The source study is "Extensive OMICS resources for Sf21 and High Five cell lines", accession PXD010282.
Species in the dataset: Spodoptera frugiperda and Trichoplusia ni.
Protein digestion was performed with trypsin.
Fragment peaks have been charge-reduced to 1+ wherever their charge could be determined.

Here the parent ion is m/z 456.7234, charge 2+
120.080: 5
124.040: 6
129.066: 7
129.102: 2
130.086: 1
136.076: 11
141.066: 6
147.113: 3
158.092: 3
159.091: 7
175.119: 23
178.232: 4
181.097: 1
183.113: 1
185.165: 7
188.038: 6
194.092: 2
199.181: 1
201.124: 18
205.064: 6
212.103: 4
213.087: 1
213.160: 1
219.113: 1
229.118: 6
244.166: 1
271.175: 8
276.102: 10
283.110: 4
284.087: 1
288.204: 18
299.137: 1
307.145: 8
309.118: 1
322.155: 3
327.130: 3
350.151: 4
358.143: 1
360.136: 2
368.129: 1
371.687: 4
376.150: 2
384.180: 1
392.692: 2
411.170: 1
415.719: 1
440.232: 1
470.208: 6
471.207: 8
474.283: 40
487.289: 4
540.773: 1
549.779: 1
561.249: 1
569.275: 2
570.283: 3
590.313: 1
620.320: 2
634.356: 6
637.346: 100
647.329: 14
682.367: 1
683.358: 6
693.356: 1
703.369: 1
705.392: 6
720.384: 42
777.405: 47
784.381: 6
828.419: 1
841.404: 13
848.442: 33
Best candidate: AGM[Oxidation]YWLR, 99%
Chemical formula: C42H61N11O10S
Mass error: -0.1 ppm
Backbone bonds with an ion: 6 of 6
Observed mass: 911.432 Da
Residues the ladder does not order: none
Marked peaks: 175.119 [y1], 288.204 [y2], 474.283 [y3], 637.346 [y4], 784.381 [y5], 392.692 [y5²⁺], 841.404 [y6], 129.066 [b2], 276.102 [b3], 158.092 [y1-NH3], 271.175 [y2-NH3], 620.320 [y4-NH3], 720.384 [y5-CH4SO], 384.180 [y5-NH3²⁺], 777.405 [y6-CH4SO], 212.103 [b3-CH4SO], 561.249 [b5-CH4SO], 205.064 [int. GM[Oxidation]], 322.155 [int. YW-CO], 350.151 [int. YW], 368.129 [int. GM[Oxidation]Y], 136.076 [immonium Y], 159.091 [immonium W]